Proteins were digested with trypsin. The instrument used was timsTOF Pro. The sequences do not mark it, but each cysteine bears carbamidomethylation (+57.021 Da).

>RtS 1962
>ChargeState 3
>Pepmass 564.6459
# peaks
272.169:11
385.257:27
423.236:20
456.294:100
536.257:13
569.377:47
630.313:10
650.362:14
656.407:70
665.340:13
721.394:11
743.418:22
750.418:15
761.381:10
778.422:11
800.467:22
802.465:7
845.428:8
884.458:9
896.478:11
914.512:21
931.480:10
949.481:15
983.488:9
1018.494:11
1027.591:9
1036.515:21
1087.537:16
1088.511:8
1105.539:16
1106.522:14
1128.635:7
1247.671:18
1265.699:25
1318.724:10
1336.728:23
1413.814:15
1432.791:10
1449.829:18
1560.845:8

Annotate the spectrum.
272.17 y2
385.26 y3
423.24 internal-LAHT
456.29 y4
569.38 y5
656.41 y6
665.34 b6
761.38 b7-NH3
778.42 b7
800.47 y8
896.48 y9-H2O
914.51 y9
931.48 b9-H2O
949.48 b9
1018.49 b10-H2O
1027.59 y10
1036.52 b10
1105.54 b11-H2O
1106.52 b11-NH3
1128.64 y11
1247.67 y12-H2O
1265.70 y12
1318.72 y13-H2O
1336.73 y13
1432.79 y14-NH3
1449.83 y14
1560.85 y15-NH3

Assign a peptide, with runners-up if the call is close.
1. NQLAHTLNGSSLALPR (confidence 99%)